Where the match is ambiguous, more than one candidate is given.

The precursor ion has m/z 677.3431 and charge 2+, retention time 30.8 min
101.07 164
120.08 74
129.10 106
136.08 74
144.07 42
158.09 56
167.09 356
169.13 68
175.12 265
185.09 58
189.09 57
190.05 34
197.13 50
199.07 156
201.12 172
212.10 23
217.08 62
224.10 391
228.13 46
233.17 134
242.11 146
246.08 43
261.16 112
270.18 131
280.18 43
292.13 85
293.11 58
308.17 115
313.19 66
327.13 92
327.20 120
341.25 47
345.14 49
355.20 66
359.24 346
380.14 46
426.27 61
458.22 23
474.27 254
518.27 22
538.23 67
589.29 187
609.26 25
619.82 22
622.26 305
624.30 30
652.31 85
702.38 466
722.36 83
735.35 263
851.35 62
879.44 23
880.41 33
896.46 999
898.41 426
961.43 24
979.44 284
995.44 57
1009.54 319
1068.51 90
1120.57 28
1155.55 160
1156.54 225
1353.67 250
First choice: DTQLH[+57.0215]LDDALR (90%)
Modifications: carbamidomethylation on H5; Elemental formula: C56H92N18O21; Calculated monoisotopic mass: 1352.6684 Da; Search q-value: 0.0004; Order not shown by the fragments: T2-Q3, A9-L10
Peak assignments: 101.07 [imm Q], 158.09 [y1-NH3], 175.12 [y1], 189.09 [a2], 199.07 [b2-H2O], 327.13 [b3-H2O], 345.14 [b3], 359.24 [y3], 458.22 [b4], 474.27 [y4], 538.23 [internal-H[+57.0215]LDD], 589.29 [y5], 619.82 [y10^2+], 652.31 [b5], 702.38 [y6], 879.44 [y7-NH3], 880.41 [b7], 896.46 [y7], 995.44 [b8], 1009.54 [y8], 1120.57 [y9-NH3], 1353.67 [prec]

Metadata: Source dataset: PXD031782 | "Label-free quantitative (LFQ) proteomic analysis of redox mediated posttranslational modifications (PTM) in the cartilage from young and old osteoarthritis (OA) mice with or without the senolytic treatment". In terms of species, the sample is from Mus musculus. Peptides were produced with trypsin as the protease. Instrument = Q Exactive HF.